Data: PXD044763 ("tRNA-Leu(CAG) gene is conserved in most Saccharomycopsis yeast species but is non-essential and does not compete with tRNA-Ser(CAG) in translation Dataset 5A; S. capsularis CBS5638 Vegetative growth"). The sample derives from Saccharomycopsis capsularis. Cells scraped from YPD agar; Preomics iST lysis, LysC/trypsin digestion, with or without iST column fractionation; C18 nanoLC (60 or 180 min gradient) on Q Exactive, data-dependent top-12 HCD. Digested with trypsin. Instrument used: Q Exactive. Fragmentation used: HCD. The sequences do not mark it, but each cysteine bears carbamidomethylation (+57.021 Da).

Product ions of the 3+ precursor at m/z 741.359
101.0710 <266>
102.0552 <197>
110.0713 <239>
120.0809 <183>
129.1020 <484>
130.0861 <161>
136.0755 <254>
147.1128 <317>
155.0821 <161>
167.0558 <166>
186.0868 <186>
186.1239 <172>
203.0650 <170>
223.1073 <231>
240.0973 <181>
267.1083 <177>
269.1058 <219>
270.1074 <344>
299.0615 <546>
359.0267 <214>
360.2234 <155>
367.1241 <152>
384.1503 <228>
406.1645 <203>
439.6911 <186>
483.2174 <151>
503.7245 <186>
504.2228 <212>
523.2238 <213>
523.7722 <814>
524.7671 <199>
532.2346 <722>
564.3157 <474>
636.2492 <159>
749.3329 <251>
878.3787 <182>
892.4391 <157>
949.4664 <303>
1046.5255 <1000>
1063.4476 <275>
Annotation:
101.0710,imm(Q)
102.0552,imm(E)
110.0713,imm(H)
120.0809,imm(F)
129.1020,y1-18
130.0861,y1-17
147.1128,y1
155.0821,internal-PG
186.0868,internal-QG
267.1083,internal-HE
269.1058,b2
270.1074,internal-PGD
360.2234,y3
384.1503,internal-PGDN
406.1645,b3
439.6911,b7(2+)
483.2174,internal-PGDNV
503.7245,b8(2+)
504.2228,b8(2+)+i
523.2238,b9-18(2+)
523.7722,y10(2+)
532.2346,b9(2+)
564.3157,y5
636.2492,b5
749.3329,b6
878.3787,b7
892.4391,y8
949.4664,y9
1046.5255,y10
1063.4476,b9
First choice: MHHETLEQGLPGDNVGFNVK
ID confidence: very high, 99%
Modifications: none
Molecular formula: C96H148N28O31S
Matched intensity: 79%
Backbone bonds with an ion: 13 of 19
Observed mass: 2221.055 Da
Cleavage: one end was not made by the enzyme
Stretches of unproven order: M1-H2, E4-T5, D13-V15, G16-F17, N18-V19